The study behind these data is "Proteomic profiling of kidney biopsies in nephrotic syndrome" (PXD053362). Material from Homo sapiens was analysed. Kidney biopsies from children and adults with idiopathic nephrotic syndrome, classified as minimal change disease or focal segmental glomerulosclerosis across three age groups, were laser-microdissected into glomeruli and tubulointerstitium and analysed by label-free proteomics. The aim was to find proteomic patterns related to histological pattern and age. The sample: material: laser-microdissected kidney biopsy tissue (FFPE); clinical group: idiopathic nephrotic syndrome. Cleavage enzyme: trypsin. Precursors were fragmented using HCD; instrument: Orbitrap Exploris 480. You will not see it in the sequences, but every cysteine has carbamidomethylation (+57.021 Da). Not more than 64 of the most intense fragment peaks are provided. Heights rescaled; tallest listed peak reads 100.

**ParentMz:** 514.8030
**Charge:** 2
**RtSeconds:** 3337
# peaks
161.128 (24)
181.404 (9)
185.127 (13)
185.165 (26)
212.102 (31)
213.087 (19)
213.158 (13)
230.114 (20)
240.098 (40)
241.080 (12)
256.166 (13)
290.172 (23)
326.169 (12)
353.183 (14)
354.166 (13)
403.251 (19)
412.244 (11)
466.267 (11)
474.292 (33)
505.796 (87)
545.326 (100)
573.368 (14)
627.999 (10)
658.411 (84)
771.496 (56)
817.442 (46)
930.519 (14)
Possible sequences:
- QEILAALE[Methyl]K: 0.55
- QEILAALEK[Methyl]: 0.35
Organism: Homo sapiens; Precursor neutral mass: 1027.591 Da
Annotated peaks (first sequence):
- y(2), 290.172
- y(3), 403.251
- y(4), 474.292
- y(5), 545.326
- y(6), 658.411
- y(7), 771.496
- b(2)-H2O, 240.098
- b(2)-NH3, 241.080
- b(3)-H2O, 353.183
- b(3)-NH3, 354.166
- b(4)-H2O, 466.267
- a(2), 230.114
- precursor-H2O²⁺, 505.796
- int LA, 185.127
- int LAA, 256.166